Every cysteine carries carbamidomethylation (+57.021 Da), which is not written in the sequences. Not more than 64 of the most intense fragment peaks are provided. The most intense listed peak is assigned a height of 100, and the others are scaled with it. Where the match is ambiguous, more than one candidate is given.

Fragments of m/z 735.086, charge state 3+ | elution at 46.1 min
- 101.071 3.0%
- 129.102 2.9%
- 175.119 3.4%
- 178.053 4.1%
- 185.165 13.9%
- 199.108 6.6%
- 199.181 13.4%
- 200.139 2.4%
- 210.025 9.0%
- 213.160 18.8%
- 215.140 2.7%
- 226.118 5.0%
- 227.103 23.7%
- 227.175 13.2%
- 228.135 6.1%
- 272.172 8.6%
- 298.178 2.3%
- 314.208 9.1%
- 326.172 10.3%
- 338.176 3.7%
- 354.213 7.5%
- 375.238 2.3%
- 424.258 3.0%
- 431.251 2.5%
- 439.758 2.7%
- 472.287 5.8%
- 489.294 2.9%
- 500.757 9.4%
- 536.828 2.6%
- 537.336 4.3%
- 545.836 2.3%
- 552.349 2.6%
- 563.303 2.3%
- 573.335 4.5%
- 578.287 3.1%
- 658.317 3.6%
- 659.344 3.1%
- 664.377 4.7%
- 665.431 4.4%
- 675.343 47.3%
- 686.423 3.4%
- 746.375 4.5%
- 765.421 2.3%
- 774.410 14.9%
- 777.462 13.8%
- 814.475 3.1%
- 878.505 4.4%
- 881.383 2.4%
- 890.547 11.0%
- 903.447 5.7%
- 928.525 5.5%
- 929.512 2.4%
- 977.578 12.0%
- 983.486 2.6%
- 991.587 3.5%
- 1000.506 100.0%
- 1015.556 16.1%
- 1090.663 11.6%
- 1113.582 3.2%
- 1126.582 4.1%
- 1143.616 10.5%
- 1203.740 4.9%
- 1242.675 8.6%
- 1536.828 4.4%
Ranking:
  VLTPQKPVNLLPEVPSQTSR, fairly confident
Modifications: none
Molecular formula: C98H167N27O30
Calculated mass: 2202.2372 Da
Explained intensity: 72%
Bonds covered: 11 of 19
Measured neutral mass: 2202.236 Da
Annotation: 101.07 [imm. Q], 175.12 [y1], 185.17 [a2], 199.11 [int TP], 199.18 [int LL-CO], 200.14 [int NL-CO], 213.16 [b2], 215.14 [int LT], 226.12 [int PQ], 227.10 [int PE], 227.18 [int LL], 228.14 [int NL], 314.21 [b3], 326.17 [int PEV], 338.18 [y6^2], 354.21 [int PQK], 424.26 [int PVNL], 489.29 [b9^2], 500.76 [y9^2], 536.83 [b10-H2O^2], 537.34 [int PVNLL], 545.84 [b10^2], 578.29 [y5], 658.32 [y6-NH3], 664.38 [int PQKPVN], 675.34 [y6], 774.41 [y7], 903.45 [y8], 977.58 [b9], 983.49 [y9-NH3], 1000.51 [y9], 1090.66 [b10], 1113.58 [y10], 1203.74 [b11], 1536.83 [y14]

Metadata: Digestion: trypsin. The instrument in this experiment was Q Exactive; ions were fragmented by HCD.